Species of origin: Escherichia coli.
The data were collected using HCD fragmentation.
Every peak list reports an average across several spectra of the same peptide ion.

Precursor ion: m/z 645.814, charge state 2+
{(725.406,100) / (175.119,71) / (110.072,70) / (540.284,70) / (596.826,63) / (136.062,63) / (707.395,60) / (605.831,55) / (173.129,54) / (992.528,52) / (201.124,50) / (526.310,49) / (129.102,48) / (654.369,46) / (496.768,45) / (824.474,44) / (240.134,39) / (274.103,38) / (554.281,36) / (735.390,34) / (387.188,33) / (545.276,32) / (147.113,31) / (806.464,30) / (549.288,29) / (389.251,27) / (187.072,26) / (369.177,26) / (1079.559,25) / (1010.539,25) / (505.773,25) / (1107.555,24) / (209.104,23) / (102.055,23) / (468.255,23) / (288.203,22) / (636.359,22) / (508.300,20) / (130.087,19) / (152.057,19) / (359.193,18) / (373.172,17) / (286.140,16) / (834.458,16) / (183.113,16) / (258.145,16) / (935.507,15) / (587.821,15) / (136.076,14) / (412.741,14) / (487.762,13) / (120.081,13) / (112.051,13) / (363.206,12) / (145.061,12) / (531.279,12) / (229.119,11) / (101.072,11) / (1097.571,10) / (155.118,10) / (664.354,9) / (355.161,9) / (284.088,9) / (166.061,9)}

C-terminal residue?
Residue: arginine (R).

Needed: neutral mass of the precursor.
1289.613 Da, from (m/z − 1.00728) × 2.

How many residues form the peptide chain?
Its length is 11 residues.

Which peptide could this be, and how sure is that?
1. LS(+79.97)GEVAQHTLR	0.99

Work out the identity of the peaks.
mz,ion
101.072,Imm-Q
102.055,Imm-E
110.072,Imm-H
175.119,y1+
183.113,b2-H3PO4+
187.072,int(GE)
201.124,int(EV-CO)
229.119,int(EV)
240.134,b3-H3PO4+
286.140,int(GEV)
288.203,y2+
363.206,y6++
369.177,b4-H3PO4+
389.251,y3+
412.741,y7++
496.768,y9-H2O++
505.773,y9++
508.300,y4-H2O+
526.310,y4+
540.284,y10-H3PO4++
596.826,precursor-H3PO4++
636.359,y5-H2O+
654.369,y5+
707.395,y6-H2O+
725.406,y6+
806.464,y7-H2O+
824.474,y7+
935.507,y8-H2O+
992.528,y9-H2O+
1010.539,y9+
1079.559,y10-H3PO4+